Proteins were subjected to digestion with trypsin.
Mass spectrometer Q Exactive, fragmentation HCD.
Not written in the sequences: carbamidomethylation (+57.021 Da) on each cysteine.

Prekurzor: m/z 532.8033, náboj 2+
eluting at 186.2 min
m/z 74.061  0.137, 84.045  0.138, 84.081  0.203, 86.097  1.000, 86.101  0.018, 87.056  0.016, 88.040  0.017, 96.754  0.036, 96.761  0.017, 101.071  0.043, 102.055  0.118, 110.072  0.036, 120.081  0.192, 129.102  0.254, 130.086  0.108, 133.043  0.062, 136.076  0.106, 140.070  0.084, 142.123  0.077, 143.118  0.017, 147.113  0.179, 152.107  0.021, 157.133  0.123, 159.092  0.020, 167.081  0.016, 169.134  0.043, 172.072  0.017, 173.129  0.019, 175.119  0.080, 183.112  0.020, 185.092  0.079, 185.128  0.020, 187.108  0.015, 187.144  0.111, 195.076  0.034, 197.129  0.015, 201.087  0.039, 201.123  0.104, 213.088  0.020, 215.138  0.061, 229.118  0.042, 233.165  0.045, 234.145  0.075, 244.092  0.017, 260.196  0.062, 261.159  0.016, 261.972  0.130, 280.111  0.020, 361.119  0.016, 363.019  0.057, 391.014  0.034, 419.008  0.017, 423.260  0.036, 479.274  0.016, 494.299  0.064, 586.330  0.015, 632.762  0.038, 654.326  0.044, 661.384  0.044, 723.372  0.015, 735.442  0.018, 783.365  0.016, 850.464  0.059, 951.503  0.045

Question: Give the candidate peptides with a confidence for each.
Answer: {"LTDQISFLK": "near certain, 99%"}

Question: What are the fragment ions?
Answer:
74.061,imm(T)
84.045,imm(Q-NH3)
84.081,imm(K-NH3)
86.097,imm(L/I)
88.040,imm(D)
101.071,imm(Q)
120.081,imm(F)
129.102,y1-H2O
130.086,y1-NH3
147.113,y1
173.129,internal IS-CO
183.112,internal IS-H2O
187.144,a2
197.129,b2-H2O
201.123,internal IS
215.138,b2
233.165,internal FL-CO
244.092,internal DQ
260.196,y2
261.159,internal FL
494.299,y4
735.442,y6
850.464,y7
951.503,y8

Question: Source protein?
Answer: Dynein regulatory complex subunit 2 (TRIADDRAFT_32405, B3SAP1, Trichoplax adhaerens), residues 273 to 281.

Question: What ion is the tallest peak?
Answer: At m/z 86.097: imm(L/I), corresponding to the immonium ion of leucine or isoleucine.